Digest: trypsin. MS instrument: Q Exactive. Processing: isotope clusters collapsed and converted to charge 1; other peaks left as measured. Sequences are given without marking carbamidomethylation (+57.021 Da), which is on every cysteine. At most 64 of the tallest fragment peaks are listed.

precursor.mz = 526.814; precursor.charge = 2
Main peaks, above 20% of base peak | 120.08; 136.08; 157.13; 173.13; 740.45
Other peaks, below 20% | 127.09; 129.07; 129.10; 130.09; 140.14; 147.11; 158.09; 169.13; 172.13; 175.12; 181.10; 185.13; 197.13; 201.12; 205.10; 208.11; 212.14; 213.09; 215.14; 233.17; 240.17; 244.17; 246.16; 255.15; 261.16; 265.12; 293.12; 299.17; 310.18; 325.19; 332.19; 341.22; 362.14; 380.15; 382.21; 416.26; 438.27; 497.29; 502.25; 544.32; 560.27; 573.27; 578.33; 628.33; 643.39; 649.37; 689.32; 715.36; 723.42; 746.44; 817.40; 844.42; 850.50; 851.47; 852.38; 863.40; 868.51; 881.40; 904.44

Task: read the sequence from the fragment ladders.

Precursor at m/z 526.814 and 2+, hence neutral mass 1051.613 Da.

y ladder, starting at 19.018 for water plus a proton, read from the C-terminus:
y1 175.12: +156.10 = R
y2 246.16: +71.04 = A
y4 416.26: +170.10 = a gap (could be A + V, or G + L/I, in either order)
y5 544.32: +128.06 = Q
y6 643.39: +99.07 = V
y7 740.45: +97.06 = P
y8 868.51: +128.06 = Q
Last y ion to MH+: 184.11 = a gap (could be A + L/I, in either order)

Combined: <gap 184.11>QPVQ<gap 170.10>AR. These steps give only the mass of each gap.

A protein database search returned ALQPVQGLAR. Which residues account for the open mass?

AL weighs 184.121, for the gap of 184.11.
GL weighs 170.106, for the gap of 170.10.
The whole peptide comes to 1051.614 Da, against 1051.613 measured.

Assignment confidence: 0.99
Fragment assignments: 740.45 [y7], 157.13 [a2], 175.12 [y1], 544.32 [y5], 185.13 [b2], 643.39 [y6], 416.26 [y4], 438.27 [internal LQPV], 851.47 [y8-NH3], 325.19 [internal QPV], 382.21 [internal PVQG], 868.51 [y8], 246.16 [y2], 723.42 [y7-NH3], 158.09 [y1-NH3], 299.17 [internal QGL]